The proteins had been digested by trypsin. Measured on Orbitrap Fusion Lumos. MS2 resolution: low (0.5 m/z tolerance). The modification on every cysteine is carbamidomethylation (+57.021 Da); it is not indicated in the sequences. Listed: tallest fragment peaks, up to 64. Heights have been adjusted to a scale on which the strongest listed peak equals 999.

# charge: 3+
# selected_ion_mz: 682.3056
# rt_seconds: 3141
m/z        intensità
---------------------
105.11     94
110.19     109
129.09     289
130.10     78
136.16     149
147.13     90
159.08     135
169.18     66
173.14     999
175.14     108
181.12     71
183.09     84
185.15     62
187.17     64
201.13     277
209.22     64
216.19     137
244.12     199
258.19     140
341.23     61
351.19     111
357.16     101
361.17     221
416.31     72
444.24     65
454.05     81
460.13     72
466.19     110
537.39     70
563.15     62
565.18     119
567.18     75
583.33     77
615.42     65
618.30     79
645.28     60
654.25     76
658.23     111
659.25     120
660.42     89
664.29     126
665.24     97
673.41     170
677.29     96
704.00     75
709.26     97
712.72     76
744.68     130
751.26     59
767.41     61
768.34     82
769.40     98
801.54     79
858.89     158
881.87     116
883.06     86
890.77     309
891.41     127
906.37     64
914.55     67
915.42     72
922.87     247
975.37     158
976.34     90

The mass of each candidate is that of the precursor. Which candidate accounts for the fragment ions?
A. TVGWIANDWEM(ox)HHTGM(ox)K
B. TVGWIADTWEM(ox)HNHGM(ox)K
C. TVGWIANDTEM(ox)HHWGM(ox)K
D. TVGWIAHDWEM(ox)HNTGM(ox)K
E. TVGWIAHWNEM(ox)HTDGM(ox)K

E

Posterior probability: 99%
Identified fragments: y1 at 147.13; y3 at 351.19; y4 at 466.19; y5 at 567.18; y11²⁺ at 709.26; y12²⁺ at 744.68; y13²⁺ at 801.54; y15²⁺ at 922.87; b2 at 201.13; b3 at 258.19; b4 at 444.24; y1-H2O at 129.09; b2-H2O at 183.09; a2 at 173.14; imm(H) at 110.19; imm(W) at 159.08